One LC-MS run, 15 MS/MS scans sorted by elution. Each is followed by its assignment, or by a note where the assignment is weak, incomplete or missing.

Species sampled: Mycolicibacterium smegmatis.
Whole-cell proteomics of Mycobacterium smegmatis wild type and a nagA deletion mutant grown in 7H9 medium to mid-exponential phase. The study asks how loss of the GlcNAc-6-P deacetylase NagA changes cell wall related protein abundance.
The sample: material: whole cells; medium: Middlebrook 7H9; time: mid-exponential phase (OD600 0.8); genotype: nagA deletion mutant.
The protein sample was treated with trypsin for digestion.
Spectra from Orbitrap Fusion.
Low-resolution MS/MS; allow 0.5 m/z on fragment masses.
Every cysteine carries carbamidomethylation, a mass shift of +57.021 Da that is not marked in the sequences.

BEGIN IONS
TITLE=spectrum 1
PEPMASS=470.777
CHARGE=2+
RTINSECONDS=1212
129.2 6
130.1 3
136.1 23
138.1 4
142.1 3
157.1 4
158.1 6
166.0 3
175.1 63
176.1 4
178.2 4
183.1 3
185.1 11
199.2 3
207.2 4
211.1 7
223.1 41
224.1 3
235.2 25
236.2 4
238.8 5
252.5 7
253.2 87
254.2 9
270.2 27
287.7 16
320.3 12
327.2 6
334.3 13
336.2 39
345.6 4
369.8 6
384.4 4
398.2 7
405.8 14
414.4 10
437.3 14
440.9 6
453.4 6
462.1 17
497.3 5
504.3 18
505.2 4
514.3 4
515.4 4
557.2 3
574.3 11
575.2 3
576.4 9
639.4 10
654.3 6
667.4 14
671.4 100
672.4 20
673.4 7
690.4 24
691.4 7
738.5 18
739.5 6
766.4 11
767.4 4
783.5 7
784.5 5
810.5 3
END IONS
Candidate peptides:
1) LRPHYVR, probability 0.99
Modifications: none; Elemental formula: C43H69N15O9; Theoretical neutral mass: 939.5403 Da; Bonds covered: 6 of 6
Peak annotations:
m/z 136.1: imm Y
m/z 157.1: y1-H2O
m/z 158.1: y1-NH3
m/z 175.1: y1
m/z 253.2: b2-NH3
m/z 270.2: b2
m/z 287.7: y4^2
m/z 334.3: b5^2
m/z 336.2: y5^2
m/z 414.4: y6^2
m/z 437.3: y3
m/z 462.1: precursor-H2O^2
m/z 504.3: b4
m/z 505.2: b4 isotope
m/z 574.3: y4
m/z 575.2: y4 isotope
m/z 639.4: a5
m/z 654.3: y5-NH3
m/z 667.4: b5
m/z 671.4: y5
m/z 672.4: y5 isotope
m/z 738.5: a6
m/z 766.4: b6
m/z 767.4: b6 isotope
m/z 810.5: y6-NH3

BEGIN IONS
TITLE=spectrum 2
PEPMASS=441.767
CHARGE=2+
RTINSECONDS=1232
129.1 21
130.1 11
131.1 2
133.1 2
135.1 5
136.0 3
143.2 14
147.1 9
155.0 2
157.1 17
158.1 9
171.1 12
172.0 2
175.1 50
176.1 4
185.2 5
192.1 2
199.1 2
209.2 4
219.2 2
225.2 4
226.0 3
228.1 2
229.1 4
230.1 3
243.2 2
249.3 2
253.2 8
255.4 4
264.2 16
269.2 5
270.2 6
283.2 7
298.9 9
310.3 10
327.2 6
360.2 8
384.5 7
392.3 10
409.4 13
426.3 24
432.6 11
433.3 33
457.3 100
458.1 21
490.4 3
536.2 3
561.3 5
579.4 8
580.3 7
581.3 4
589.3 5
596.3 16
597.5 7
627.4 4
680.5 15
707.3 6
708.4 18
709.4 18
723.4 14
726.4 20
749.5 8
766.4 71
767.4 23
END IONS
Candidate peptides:
1) VGLRPGQR, probability 0.99
Modifications: none; Elemental formula: C37H67N15O10; Theoretical neutral mass: 881.5195 Da; Bonds covered: 6 of 7
Peak annotations:
m/z 129.1: a2
m/z 157.1: b2
m/z 175.1: y1
m/z 229.1: y4^2
m/z 270.2: b3
m/z 360.2: y3
m/z 392.3: y7^2
m/z 426.3: b4
m/z 432.6: precursor-H2O^2
m/z 457.3: y4
m/z 458.1: y4 isotope
m/z 596.3: y5-NH3
m/z 597.5: y5-NH3 isotope
m/z 708.4: b7
m/z 709.4: y6-NH3
m/z 726.4: y6
m/z 766.4: y7-NH3
m/z 767.4: y7-NH3 isotope

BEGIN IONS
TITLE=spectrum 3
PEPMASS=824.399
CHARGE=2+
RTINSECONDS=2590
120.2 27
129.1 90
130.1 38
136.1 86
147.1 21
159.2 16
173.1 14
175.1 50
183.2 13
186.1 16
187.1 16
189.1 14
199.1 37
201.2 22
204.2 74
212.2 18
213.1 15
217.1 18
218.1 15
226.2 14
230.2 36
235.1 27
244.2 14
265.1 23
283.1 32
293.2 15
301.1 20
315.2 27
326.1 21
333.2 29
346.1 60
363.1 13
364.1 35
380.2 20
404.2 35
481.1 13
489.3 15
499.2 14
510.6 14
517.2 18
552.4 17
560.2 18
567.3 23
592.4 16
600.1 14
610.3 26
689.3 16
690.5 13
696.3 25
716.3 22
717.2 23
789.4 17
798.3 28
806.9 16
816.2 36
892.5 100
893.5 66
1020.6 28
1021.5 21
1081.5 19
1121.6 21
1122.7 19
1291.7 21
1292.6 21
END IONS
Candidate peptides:
1) ESFYTKPVEYAEGK, probability 0.99
Modifications: none; Elemental formula: C76H110N16O25; Theoretical neutral mass: 1646.7828 Da; Bonds covered: 11 of 13
Peak annotations:
m/z 120.2: imm F
m/z 129.1: y1-H2O
m/z 136.1: imm Y
m/z 147.1: y1
m/z 186.1: y2-H2O
m/z 189.1: a2
m/z 199.1: b2-H2O
m/z 204.2: y2
m/z 217.1: b2
m/z 315.2: y3-H2O
m/z 333.2: y3
m/z 346.1: b3-H2O
m/z 364.1: b3
m/z 404.2: y4
m/z 499.2: a4
m/z 567.3: y5
m/z 610.3: b5-H2O
m/z 696.3: y6
m/z 892.5: y8
m/z 893.5: y8 isotope
m/z 1020.6: y9
m/z 1021.5: y9 isotope
m/z 1081.5: b9
m/z 1121.6: y10
m/z 1122.7: y10 isotope

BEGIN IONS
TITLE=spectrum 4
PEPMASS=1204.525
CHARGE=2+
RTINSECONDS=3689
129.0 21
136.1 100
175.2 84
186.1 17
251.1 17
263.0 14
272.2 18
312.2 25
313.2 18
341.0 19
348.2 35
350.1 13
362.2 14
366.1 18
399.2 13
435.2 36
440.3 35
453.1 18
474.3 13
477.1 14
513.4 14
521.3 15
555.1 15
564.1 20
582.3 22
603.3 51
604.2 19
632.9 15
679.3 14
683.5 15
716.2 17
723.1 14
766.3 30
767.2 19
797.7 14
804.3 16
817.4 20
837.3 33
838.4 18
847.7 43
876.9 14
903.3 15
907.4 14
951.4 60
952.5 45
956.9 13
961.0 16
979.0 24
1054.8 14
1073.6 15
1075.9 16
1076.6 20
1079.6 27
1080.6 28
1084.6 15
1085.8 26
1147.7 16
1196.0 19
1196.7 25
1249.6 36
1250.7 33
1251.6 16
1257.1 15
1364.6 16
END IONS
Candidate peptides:
1) DSYSFDVDDDGLKNAYYQHR, probability 0.99
Modifications: none; Elemental formula: C105H146N28O38; Theoretical neutral mass: 2407.0353 Da; Bonds covered: 13 of 19
Peak annotations:
m/z 136.1: imm Y
m/z 175.2: y1
m/z 312.2: y2
m/z 348.2: b3-H2O
m/z 366.1: b3
m/z 435.2: b4-H2O
m/z 440.3: y3
m/z 453.1: b4
m/z 582.3: b5-H2O
m/z 603.3: y4
m/z 604.2: y4 isotope
m/z 766.3: y5
m/z 837.3: y6
m/z 838.4: y6 isotope
m/z 847.7: y14^2
m/z 951.4: y7
m/z 952.5: y7 isotope
m/z 1079.6: y8
m/z 1249.6: y10
m/z 1250.7: y10 isotope
m/z 1364.6: y11

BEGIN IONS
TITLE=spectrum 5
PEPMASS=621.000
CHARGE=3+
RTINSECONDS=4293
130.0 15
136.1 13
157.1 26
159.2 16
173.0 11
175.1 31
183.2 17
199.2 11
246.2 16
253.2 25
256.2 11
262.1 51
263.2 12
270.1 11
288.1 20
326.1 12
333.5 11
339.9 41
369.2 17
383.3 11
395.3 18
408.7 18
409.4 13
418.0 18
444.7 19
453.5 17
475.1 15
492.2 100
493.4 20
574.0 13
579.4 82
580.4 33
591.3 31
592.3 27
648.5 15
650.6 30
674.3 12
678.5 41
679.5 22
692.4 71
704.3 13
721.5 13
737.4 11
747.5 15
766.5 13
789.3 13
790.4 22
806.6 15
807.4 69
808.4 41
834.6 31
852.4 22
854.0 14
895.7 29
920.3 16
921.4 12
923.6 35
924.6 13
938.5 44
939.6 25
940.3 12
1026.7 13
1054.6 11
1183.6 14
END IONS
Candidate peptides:
1) LRVPLVSSAMDTVTESR, probability 0.99
Modifications: none; Elemental formula: C78H137N23O27S; Theoretical neutral mass: 1859.9775 Da; Bonds covered: 13 of 16
Peak annotations:
m/z 175.1: y1
m/z 253.2: b2-NH3
m/z 262.1: y2
m/z 270.1: b2
m/z 339.9: b6^2
m/z 369.2: b3
m/z 383.3: b7^2
m/z 418.0: b8-H2O^2
m/z 453.5: b9-H2O^2
m/z 492.2: y4
m/z 493.4: y4 isotope
m/z 579.4: b5
m/z 580.4: b5 isotope
m/z 591.3: y5
m/z 678.5: b6
m/z 679.5: b6 isotope
m/z 692.4: y6
m/z 790.4: y7-NH3
m/z 807.4: y7
m/z 808.4: y7 isotope
m/z 852.4: b8
m/z 923.6: b9
m/z 924.6: b9 isotope
m/z 938.5: y8
m/z 939.6: y8 isotope
m/z 1054.6: b10
m/z 1183.6: y11

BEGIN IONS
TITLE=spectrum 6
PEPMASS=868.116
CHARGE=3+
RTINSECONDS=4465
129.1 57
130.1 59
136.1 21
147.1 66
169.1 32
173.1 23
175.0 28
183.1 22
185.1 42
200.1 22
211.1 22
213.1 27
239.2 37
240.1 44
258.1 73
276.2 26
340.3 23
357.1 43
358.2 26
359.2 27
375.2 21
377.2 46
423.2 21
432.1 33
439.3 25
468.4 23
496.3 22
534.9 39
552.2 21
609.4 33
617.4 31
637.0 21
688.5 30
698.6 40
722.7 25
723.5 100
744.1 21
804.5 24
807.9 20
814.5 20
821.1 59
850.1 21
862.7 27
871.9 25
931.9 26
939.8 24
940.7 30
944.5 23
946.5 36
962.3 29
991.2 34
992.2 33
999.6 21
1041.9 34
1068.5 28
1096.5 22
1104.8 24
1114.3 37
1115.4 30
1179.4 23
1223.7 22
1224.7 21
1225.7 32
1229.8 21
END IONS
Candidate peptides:
1) SSTVFTTHTPVPAGIDRFPVDMVK, probability 0.99
Modifications: none; Elemental formula: C117H184N30O35S; Theoretical neutral mass: 2601.3261 Da; Bonds covered: 10 of 23
Peak annotations:
m/z 129.1: y1-H2O
m/z 147.1: y1
m/z 175.0: b2
m/z 258.1: b3-H2O
m/z 276.2: b3
m/z 357.1: b4-H2O
m/z 359.2: y3-H2O
m/z 375.2: b4
m/z 377.2: y3
m/z 496.3: y8^2
m/z 688.5: y6
m/z 821.1: y15^2
m/z 871.9: y16^2
m/z 944.5: b9-H2O
m/z 962.3: b9
m/z 1179.4: b22^2

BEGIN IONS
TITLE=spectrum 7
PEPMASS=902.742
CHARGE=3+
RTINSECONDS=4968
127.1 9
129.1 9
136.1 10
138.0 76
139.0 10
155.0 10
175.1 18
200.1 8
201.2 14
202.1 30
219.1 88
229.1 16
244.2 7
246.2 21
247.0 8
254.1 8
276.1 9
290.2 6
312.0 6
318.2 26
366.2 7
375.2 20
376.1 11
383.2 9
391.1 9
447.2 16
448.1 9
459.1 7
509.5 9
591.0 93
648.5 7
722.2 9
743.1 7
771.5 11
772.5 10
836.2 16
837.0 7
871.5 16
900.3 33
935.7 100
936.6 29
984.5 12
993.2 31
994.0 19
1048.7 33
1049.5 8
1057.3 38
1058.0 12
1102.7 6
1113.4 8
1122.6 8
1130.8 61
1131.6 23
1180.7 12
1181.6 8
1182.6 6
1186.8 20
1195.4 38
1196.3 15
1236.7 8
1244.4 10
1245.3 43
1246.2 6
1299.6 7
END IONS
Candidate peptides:
1) AM[Oxidation]VEFQDAGAEVFDYGNSIRDEAR, probability 0.99
Modifications: oxidation on M2; Elemental formula: C115H172N32O42S; Theoretical neutral mass: 2705.2028 Da; Bonds covered: 15 of 23
Peak annotations:
m/z 136.1: imm Y
m/z 175.1: y1
m/z 219.1: b2
m/z 229.1: y2-NH3
m/z 246.2: y2
m/z 290.2: a3
m/z 318.2: b3
m/z 375.2: y3
m/z 447.2: b4
m/z 591.0: y10^2
m/z 648.5: y11^2
m/z 771.5: y13^2
m/z 836.2: y14^2
m/z 871.5: y15^2
m/z 900.3: y16^2
m/z 935.7: y17^2
m/z 993.2: y18^2
m/z 1057.3: y19^2
m/z 1130.8: y20^2
m/z 1180.7: y10
m/z 1181.6: y10 isotope
m/z 1195.4: y21^2
m/z 1244.4: y22^2

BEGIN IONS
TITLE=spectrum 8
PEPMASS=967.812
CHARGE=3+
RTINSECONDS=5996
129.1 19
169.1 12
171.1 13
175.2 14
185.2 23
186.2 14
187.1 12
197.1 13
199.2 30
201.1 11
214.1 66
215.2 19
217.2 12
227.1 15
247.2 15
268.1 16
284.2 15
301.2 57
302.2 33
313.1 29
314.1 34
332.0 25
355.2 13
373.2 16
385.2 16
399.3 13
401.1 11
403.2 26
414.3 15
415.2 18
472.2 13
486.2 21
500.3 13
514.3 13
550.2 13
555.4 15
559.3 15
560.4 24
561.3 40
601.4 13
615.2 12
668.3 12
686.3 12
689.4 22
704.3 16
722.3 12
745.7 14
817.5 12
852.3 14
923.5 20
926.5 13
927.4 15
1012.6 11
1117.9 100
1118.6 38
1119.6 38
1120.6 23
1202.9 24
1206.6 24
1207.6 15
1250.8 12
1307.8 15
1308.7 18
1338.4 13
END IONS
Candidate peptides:
1) DTDAM[Oxidation]TALLADDVVFTSPVAYKPYPGK, probability 0.99
Modifications: oxidation on M5; Elemental formula: C131H201N29O43S; Theoretical neutral mass: 2900.4154 Da; Bonds covered: 12 of 26
Peak annotations:
m/z 129.1: y1-H2O
m/z 199.2: b2-H2O
m/z 217.2: b2
m/z 284.2: y3-NH3
m/z 301.2: y3
m/z 314.1: b3-H2O
m/z 332.0: b3
m/z 403.2: b4
m/z 550.2: b5
m/z 560.4: y10^2
m/z 561.3: y5
m/z 689.4: y6
m/z 704.3: b7-H2O
m/z 722.3: b7
m/z 923.5: y8
m/z 1119.6: y10
m/z 1120.6: y10 isotope
m/z 1206.6: y11
m/z 1207.6: y11 isotope
m/z 1307.8: y12

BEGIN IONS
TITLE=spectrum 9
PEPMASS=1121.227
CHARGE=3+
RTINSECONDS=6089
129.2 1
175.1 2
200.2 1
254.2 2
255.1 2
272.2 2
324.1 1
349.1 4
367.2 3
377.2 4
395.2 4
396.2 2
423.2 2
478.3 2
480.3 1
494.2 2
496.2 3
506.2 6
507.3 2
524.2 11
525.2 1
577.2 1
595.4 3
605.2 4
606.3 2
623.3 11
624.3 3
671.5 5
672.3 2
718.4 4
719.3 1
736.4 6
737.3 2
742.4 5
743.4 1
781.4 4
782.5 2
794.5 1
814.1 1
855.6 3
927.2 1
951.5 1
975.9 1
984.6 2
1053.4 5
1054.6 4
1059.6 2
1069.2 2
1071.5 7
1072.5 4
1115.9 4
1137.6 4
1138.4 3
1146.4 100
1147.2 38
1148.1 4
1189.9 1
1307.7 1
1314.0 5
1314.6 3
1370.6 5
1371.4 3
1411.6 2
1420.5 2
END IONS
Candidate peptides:
1) EAGHEVIGYDPRPEVSDVANLEELAGALSAPR, probability 0.90
Modifications: none; Elemental formula: C145H229N41O51; Theoretical neutral mass: 3360.6586 Da; Bonds covered: 10 of 31
Peak annotations:
m/z 272.2: y2
m/z 367.2: a4
m/z 377.2: b4-H2O
m/z 395.2: b4
m/z 496.2: a5
m/z 506.2: b5-H2O
m/z 507.3: b5-H2O isotope
m/z 524.2: b5
m/z 525.2: b5 isotope
m/z 595.4: a6
m/z 605.2: b6-H2O
m/z 606.3: b6-H2O isotope
m/z 623.3: b6
m/z 624.3: b6 isotope
m/z 671.5: y7
m/z 672.3: y7 isotope
m/z 718.4: b7-H2O
m/z 719.3: b7-H2O isotope
m/z 736.4: b7
m/z 737.3: b7 isotope
m/z 742.4: y8
m/z 743.4: y8 isotope
m/z 855.6: y9
m/z 984.6: y10
m/z 1053.4: b10-H2O
m/z 1054.6: b10-H2O isotope
m/z 1071.5: b10
m/z 1072.5: b10 isotope
m/z 1146.4: y22^2

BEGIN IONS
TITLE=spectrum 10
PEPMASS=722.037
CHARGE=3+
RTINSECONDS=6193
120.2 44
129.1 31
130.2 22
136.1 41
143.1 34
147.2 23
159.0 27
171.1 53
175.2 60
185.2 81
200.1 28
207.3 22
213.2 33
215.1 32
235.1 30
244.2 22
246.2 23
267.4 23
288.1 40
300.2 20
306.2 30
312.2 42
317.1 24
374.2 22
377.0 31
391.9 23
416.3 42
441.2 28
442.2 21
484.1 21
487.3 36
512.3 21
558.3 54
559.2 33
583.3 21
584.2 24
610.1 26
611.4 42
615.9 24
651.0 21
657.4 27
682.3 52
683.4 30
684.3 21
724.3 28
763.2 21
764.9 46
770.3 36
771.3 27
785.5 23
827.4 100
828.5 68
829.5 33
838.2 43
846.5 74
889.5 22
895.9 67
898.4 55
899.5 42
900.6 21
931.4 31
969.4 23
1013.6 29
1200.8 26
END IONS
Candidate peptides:
1) VLPTLEAVAVDSAAGSFETMR, probability 0.90
Modifications: none; Elemental formula: C94H154N24O32S; Theoretical neutral mass: 2163.0882 Da; Bonds covered: 8 of 20
Peak annotations:
m/z 120.2: imm F
m/z 175.2: y1
m/z 185.2: a2
m/z 213.2: b2
m/z 288.1: y2-H2O
m/z 306.2: y2
m/z 724.3: b7
m/z 770.3: y6
m/z 827.4: y7
m/z 828.5: y7 isotope
m/z 898.4: y8
m/z 969.4: y9

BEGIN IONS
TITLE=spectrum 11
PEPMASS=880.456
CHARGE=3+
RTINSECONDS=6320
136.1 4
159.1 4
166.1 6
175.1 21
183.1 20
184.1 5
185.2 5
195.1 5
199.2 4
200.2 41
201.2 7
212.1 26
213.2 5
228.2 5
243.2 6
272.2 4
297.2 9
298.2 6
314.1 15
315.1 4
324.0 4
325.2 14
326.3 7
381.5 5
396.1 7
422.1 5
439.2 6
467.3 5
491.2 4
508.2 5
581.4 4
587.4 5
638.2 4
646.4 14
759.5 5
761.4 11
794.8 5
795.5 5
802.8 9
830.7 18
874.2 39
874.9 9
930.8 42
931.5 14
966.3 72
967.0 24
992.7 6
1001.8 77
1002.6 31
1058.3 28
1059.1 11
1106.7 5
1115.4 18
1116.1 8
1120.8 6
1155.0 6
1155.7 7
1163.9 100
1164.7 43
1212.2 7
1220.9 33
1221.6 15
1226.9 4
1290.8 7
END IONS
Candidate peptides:
1) AQNPNLAALSAAGVSVWLDDLSRDR, probability 0.99
Modifications: none; Elemental formula: C113H183N35O38; Theoretical neutral mass: 2638.3463 Da; Bonds covered: 13 of 24
Peak annotations:
m/z 159.1: imm W
m/z 175.1: y1
m/z 183.1: b2-NH3
m/z 200.2: b2
m/z 272.2: y2-H2O
m/z 297.2: b3-NH3
m/z 314.1: b3
m/z 508.2: b5-NH3
m/z 581.4: b13-H2O^2
m/z 638.2: b6
m/z 646.4: y5
m/z 759.5: y13^2
m/z 761.4: y6
m/z 830.7: y15^2
m/z 874.2: y16^2
m/z 930.8: y17^2
m/z 966.3: y18^2
m/z 1001.8: y19^2
m/z 1058.3: y20^2
m/z 1115.4: y21^2
m/z 1163.9: y22^2
m/z 1220.9: y23^2

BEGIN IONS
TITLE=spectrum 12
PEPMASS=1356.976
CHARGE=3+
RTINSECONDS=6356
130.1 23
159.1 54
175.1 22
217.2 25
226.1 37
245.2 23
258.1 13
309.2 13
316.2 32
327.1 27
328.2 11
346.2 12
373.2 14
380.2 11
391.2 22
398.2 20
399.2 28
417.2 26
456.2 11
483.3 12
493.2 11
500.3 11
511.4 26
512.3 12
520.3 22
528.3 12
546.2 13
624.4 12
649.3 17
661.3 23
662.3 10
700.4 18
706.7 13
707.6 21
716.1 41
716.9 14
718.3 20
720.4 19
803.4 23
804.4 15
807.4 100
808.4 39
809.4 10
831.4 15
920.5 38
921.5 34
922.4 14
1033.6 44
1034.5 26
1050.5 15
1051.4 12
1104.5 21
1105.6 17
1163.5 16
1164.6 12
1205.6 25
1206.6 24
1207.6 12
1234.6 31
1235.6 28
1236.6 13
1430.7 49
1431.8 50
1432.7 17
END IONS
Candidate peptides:
1) LYDAAYHSELAWWTTPFATEDGIPQTALISAEESER, probability 0.90
Modifications: none; Elemental formula: C184H266N44O61; Theoretical neutral mass: 4067.9065 Da; Bonds covered: 14 of 35
Peak annotations:
m/z 159.1: imm W
m/z 175.1: y1
m/z 373.2: y3-H2O
m/z 391.2: y3
m/z 520.3: y4
m/z 649.3: y5
m/z 716.1: y13^2
m/z 720.4: y6
m/z 807.4: y7
m/z 808.4: y7 isotope
m/z 920.5: y8
m/z 1033.6: y9
m/z 1034.5: y9 isotope
m/z 1050.5: b9
m/z 1051.4: b9 isotope
m/z 1104.5: y10
m/z 1105.6: y10 isotope
m/z 1163.5: b10
m/z 1164.6: b10 isotope
m/z 1205.6: y11
m/z 1206.6: y11 isotope
m/z 1234.6: b11
m/z 1235.6: b11 isotope
m/z 1430.7: y13
m/z 1431.8: y13 isotope

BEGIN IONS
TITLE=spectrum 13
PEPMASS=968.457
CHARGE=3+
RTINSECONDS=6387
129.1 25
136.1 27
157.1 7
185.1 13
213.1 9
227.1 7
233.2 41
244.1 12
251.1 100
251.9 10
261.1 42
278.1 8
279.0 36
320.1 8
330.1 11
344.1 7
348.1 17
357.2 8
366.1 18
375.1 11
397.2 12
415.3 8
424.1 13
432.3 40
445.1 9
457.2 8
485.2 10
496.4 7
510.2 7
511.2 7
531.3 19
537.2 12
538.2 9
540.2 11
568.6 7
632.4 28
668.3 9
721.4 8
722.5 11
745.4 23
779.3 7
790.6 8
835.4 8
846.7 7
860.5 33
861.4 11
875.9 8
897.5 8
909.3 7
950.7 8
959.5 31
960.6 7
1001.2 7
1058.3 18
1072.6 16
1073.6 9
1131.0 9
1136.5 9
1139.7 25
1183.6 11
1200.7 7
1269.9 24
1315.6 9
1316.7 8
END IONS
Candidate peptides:
1) LM[Oxidation]PDFWEFPTVSMGLGPM[Oxidation]NAIYQAR, probability 0.60
2) LMPDFWEFPTVSM[Oxidation]GLGPM[Oxidation]NAIYQAR, probability 0.25
Peak annotations, assuming the first:
m/z 136.1: imm Y
m/z 157.1: y1-H2O
m/z 233.2: a2
m/z 261.1: b2
m/z 330.1: a3
m/z 357.2: y3-NH3
m/z 445.1: a4
m/z 537.2: y4
m/z 540.2: y9^2
m/z 632.4: y5-H2O
m/z 721.4: y6
m/z 790.6: b13-H2O^2
m/z 835.4: y7
m/z 1136.5: y10

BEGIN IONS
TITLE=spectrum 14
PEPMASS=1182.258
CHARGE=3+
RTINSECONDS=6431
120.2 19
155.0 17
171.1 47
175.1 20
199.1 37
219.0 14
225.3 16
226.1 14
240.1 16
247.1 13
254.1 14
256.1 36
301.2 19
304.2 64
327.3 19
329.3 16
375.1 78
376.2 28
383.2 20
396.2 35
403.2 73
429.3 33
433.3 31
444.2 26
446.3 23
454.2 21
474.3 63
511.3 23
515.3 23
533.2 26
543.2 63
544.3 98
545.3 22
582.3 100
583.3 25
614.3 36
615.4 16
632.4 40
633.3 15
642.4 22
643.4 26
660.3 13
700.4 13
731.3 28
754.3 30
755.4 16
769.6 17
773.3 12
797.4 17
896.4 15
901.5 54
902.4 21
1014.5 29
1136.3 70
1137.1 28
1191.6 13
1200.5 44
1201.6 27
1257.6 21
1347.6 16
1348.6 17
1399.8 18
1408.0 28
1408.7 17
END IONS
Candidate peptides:
1) VVGFVASAPGFGGQPGVVNGASELFGEIFGDAGAHAR, probability 0.90
Modifications: none; Elemental formula: C160H238N44O48; Theoretical neutral mass: 3543.7535 Da; Bonds covered: 15 of 36
Peak annotations:
m/z 171.1: a2
m/z 175.1: y1
m/z 199.1: b2
m/z 256.1: b3
m/z 383.2: y3
m/z 403.2: b4
m/z 454.2: y4
m/z 474.3: a5
m/z 511.3: y5
m/z 582.3: y6
m/z 583.3: y6 isotope
m/z 632.4: a7
m/z 642.4: b7-H2O
m/z 660.3: b7
m/z 731.3: b8
m/z 754.3: y8
m/z 755.4: y8 isotope
m/z 901.5: y9
m/z 902.4: y9 isotope
m/z 1014.5: y10 or b11-H2O
m/z 1136.3: y23^2
m/z 1200.5: y12
m/z 1347.6: y13
m/z 1408.0: y29^2

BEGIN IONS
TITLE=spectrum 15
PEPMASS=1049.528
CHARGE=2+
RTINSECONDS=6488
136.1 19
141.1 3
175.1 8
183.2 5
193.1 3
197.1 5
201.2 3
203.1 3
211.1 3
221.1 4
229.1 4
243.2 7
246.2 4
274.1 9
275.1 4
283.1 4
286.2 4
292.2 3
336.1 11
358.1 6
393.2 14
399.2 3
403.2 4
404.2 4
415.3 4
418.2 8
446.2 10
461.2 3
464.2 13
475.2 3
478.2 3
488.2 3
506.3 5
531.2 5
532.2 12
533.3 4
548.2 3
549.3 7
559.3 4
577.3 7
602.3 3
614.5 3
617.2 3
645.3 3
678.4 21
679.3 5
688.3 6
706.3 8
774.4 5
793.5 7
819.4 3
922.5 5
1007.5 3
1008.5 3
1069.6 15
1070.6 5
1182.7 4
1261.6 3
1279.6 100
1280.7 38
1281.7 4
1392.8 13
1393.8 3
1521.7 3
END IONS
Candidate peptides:
1) AGYGDIELPIFEDTALFAR, probability 0.99
Modifications: none; Elemental formula: C97H144N22O30; Theoretical neutral mass: 2097.0419 Da; Bonds covered: 13 of 18
Peak annotations:
m/z 136.1: imm Y
m/z 175.1: y1
m/z 229.1: y2-NH3
m/z 246.2: y2
m/z 274.1: b3-H2O
m/z 292.2: b3
m/z 393.2: y3
m/z 446.2: b5-H2O
m/z 464.2: b5
m/z 488.2: y4-H2O
m/z 506.3: y4
m/z 549.3: a6
m/z 678.4: y6
m/z 679.3: y6 isotope
m/z 688.3: b7-H2O
m/z 706.3: b7
m/z 793.5: y7
m/z 819.4: b8
m/z 922.5: y8
m/z 1069.6: y9
m/z 1070.6: y9 isotope
m/z 1182.7: y10
m/z 1261.6: y11-H2O
m/z 1279.6: y11
m/z 1280.7: y11 isotope
m/z 1392.8: y12
m/z 1393.8: y12 isotope